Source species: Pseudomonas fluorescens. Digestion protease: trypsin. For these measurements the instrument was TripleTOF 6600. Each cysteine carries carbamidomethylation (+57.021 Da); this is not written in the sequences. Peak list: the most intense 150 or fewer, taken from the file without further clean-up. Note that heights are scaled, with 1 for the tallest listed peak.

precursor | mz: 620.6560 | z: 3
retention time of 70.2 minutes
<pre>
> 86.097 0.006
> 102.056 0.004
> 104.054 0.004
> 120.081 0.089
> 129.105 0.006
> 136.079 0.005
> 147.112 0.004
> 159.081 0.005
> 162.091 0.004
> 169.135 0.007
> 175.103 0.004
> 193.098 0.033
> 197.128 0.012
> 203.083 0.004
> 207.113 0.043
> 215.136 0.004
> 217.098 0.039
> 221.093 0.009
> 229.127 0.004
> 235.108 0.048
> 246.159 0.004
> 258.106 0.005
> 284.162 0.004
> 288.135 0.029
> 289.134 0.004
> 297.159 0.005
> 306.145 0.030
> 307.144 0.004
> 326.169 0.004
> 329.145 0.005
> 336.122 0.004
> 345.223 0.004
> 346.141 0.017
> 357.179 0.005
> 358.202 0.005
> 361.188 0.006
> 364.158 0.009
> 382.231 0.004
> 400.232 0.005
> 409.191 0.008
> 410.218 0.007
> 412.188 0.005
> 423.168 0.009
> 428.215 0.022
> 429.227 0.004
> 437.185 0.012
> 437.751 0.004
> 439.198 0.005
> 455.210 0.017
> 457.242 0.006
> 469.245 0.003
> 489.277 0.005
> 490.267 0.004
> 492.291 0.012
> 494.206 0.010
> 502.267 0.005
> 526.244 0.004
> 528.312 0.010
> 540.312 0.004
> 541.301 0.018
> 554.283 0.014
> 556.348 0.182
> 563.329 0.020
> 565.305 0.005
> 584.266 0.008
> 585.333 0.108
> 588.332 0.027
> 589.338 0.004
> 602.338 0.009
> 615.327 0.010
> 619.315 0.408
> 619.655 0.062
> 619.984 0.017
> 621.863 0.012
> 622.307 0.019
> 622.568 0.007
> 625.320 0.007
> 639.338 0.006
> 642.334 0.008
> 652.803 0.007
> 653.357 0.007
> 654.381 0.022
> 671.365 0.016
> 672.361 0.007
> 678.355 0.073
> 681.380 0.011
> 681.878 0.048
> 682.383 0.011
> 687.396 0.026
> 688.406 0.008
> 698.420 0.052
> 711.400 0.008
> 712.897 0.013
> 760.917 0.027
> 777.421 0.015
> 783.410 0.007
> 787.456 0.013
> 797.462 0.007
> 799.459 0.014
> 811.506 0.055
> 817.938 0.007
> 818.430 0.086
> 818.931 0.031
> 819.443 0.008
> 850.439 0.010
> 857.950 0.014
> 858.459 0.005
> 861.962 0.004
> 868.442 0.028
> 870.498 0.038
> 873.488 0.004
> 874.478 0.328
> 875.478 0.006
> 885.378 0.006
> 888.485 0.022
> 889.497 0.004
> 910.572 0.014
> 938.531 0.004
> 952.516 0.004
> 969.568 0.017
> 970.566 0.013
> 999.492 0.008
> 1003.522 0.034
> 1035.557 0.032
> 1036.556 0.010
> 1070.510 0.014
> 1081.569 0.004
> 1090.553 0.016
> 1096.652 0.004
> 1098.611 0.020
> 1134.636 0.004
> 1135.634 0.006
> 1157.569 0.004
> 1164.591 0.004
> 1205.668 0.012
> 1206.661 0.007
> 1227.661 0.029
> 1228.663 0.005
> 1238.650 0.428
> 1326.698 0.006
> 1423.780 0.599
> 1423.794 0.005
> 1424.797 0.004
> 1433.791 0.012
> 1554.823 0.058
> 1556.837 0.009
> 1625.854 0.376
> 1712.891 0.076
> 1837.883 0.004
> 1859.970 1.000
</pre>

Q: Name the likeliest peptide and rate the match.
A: FSAMPVEEVAKDPQALK, 0.99

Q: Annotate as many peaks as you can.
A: immonium L/I 86.097, immonium E 102.056, immonium M 104.054, immonium F 120.081, y1 147.112, a2 207.113, b2-H2O 217.098, b2 235.108, b3-H2O 288.135, b3 306.145, PVE internal 326.169, y7 2+ 400.232, a4 409.191, b4 437.185, PVEE internal 455.210, y10-NH3 2+ 541.301, PVEEV internal 554.283, y5 556.348, PVEEVA internal 625.320, b12 2+ 652.803, y6-H2O 653.357, y6 671.365, y7 799.459, y8 870.498, y9 969.568, y9 13C 970.566, y10-NH3 1081.569, y10 1098.611, y11 1227.661, y11 13C 1228.663, y13 1423.780, y14 1554.823, y15 1625.854, y16 1712.891
Probably mixed in: FSEPVDAFVAR/2 at m/z 619.31, with y3 345.223, y4 492.291, y5 563.329, y6 678.355, y7 777.421, y8 874.478, y9 1003.522, y10 1090.553